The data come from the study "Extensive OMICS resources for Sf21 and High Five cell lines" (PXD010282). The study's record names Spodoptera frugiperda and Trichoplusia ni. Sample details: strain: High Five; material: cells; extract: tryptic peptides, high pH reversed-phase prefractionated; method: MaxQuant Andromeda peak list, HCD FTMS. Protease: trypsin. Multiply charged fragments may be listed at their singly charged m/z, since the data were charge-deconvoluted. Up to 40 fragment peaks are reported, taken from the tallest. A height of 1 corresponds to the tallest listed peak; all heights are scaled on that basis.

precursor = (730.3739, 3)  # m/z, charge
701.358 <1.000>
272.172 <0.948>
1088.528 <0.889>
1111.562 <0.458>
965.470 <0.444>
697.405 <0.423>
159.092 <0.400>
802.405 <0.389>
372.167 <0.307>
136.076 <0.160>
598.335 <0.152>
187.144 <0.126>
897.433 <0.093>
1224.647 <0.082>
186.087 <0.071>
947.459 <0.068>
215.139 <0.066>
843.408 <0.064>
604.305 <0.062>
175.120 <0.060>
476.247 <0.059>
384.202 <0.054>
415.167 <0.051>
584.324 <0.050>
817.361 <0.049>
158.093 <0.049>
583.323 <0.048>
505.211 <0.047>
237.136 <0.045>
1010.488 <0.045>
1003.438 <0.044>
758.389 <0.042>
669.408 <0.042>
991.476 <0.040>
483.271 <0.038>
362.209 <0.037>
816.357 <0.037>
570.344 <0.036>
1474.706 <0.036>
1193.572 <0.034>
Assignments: imm Y 136.076, y1-NH3 158.093, y1 175.120, a2 187.144, b2 215.139, internal VH 237.136, b3 362.209, internal FVH 384.202, internal PAMD 415.167, y4 476.247, internal FVHV 483.271, a5 570.344, b5 598.335, y5 604.305, a6 669.408, b6 697.405, y6 701.358, y7 802.405, y8-H2O 947.459, y8 965.470, b10 1111.562, y10 1193.572, b11 1224.647, y13-H2O 1474.706
Interpretation: TLFVHVPAMDIYTPQETAR - 99%
PTMs: none
Chemical formula: C99H153N25O29S
Precursor error: +0.5 ppm
Bond coverage: 12 of 18
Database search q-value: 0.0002
Species: Trichoplusia ni
Observed mass: 2188.100 Da
Stretches of unproven order: T1-L2, V4-H5, P7-M9, E16-A18